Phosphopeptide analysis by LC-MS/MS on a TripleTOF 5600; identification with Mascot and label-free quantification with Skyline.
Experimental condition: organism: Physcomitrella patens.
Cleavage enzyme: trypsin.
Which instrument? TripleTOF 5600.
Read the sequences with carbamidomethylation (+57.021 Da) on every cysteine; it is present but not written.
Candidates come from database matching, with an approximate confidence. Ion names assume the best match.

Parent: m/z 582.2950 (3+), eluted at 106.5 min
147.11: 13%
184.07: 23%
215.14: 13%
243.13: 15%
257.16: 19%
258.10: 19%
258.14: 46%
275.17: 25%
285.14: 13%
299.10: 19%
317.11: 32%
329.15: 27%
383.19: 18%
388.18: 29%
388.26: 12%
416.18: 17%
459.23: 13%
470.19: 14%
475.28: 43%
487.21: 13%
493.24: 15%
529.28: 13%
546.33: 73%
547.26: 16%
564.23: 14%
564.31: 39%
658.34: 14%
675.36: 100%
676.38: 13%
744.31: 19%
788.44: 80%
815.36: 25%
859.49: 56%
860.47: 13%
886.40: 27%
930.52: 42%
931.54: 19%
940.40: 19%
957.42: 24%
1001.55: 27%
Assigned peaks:
147.11 → y1
275.17 → y2
388.26 → y3
475.28 → y4
546.33 → y5
675.36 → y6
788.44 → y7
859.49 → y8
930.52 → y9
1001.55 → y10
317.11 → b3
416.18 → b4
487.21 → b5
744.31 → b7
815.36 → b8
886.40 → b9
957.42 → b10
257.16 → y2-H2O
258.14 → y2-NH3
658.34 → y6-NH3
299.10 → b3-H2O
470.19 → b5-NH3
940.40 → b10-NH3
215.14 → int(LE-CO)
243.13 → int(LE)
329.15 → int(AQE)
Shortlist: {"DSNVAQEAAALEASLQK": 0.99}
Calculated mass: 1743.8639 Da | Error: -0.4 ppm | Bond coverage: 13 of 16 | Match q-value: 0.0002 | Order not shown by the fragments: D1-N3, Q6-E7